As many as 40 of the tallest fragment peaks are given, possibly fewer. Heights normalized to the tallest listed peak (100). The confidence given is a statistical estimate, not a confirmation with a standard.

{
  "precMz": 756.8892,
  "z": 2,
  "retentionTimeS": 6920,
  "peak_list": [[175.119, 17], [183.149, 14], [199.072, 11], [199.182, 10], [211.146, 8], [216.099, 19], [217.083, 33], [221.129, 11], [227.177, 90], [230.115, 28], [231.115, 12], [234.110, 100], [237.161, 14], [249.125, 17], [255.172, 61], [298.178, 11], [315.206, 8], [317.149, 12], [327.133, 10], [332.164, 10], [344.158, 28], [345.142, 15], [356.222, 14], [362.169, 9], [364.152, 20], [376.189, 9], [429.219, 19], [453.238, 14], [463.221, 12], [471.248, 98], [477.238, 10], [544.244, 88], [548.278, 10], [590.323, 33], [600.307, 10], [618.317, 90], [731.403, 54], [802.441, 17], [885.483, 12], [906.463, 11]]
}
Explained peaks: y2 +SQ = 234.110; y3 +Q = 362.169; y4 +T = 463.221; b2 +[Acetyl]-IV = 255.172; b3 +T = 356.222; b4 +D = 471.248; b5 +F = 618.317; b6 +L = 731.403; b7 +A = 802.441; y2-H2O = 216.099; y2-NH3 = 217.083; y3-H2O = 344.158; y3-NH3 = 345.142; b2-H2O = 237.161; b4-H2O = 453.238; b5-H2O = 600.307; b8-H2O = 885.483; a2 = 227.177; a5 = 590.323; int(TF-CO) = 221.129; int(TQ) = 230.115; int(TF-H2O) = 231.115; int(TF) = 249.125; int(TQS) = 317.149; int(TDF) = 364.152; int(DFL) = 376.189; int(TDFL) = 477.238
Sequence: [Acetyl]-IVTDFLATFTQSQ (prob. 0.90)
Modifications: acetylation on the N-terminus
Mass error: +8.6 ppm
Backbone bonds with an ion: 9 of 12
Protein match: ATP synthase subunit alpha (692926, Q2F5T3)
Observed mass: 1511.764 Da

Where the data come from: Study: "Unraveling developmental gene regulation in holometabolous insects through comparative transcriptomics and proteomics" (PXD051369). The sample material stems from Bombyx mori. Conditions of this sample: material: whole animal; time: egg, freshly laid (white); stage: egg. Digest: trypsin. The measurements used Orbitrap Exploris 480 as the mass spectrometer and HCD for fragmentation.